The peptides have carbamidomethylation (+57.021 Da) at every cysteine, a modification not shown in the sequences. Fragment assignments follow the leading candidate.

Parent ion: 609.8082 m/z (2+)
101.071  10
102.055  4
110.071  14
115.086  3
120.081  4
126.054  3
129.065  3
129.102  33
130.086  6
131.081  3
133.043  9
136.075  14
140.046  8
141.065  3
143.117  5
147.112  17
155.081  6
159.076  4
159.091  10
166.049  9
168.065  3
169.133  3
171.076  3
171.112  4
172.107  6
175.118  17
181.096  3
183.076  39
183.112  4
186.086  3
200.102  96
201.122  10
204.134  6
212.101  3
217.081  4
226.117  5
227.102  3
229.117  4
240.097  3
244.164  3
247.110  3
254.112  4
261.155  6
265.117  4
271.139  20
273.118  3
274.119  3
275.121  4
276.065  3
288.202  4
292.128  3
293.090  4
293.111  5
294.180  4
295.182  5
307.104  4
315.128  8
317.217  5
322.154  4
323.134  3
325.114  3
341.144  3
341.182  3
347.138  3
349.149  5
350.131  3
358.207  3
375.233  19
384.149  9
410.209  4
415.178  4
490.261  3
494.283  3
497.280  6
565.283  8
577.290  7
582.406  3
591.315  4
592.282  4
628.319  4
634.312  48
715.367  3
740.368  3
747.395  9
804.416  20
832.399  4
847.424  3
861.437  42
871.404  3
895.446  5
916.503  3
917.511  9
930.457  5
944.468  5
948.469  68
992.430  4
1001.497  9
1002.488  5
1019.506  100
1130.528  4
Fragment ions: 175.118 y1 +R, 288.202 y2 +L, 375.233 y3 +S, 490.261 y4 +D, 577.290 y5 +S, 634.312 y6 +G, 747.395 y7 +I, 804.416 y8 +G, 861.437 y9 +G, 948.469 y10 +S, 1019.506 y11 +A, 200.102 b2 +AQ, 271.139 b3 +A, 358.207 y3-NH3, 930.457 y10-H2O, 1001.497 y11-H2O, 1002.488 y11-NH3, 1130.528 y12-NH3, 565.283 y12-H2O++, 183.076 b2-NH3, 254.112 b3-NH3, 341.144 b4-NH3, 172.107 a2, 131.081 internal AS-CO, 141.065 internal AS-H2O, 143.117 internal GI-CO, 159.076 internal AS, 171.112 internal GI, 183.112 internal SL-H2O, 201.122 internal SL, 273.118 internal ASGG, 101.071 imm(Q)
Peptide: AQASGGIGSDSLR [99%]
Molecular formula: C48H83N17O20; Theoretical neutral mass: 1217.6000 Da; Mass error: +1.5 ppm; Explained intensity: 62%; Bond coverage: 11 of 12; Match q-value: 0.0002; Protein: Epsin-2-like (LOC116299297, A0A6P8ICZ3); Protein positions: 152-164; Observed mass: 1217.602 Da; Termini: one end was not made by the enzyme

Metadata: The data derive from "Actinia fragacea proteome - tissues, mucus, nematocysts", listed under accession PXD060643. Sample origin: Actinia fragacea. The protease here was trypsin. The measurements were made on Q Exactive HF.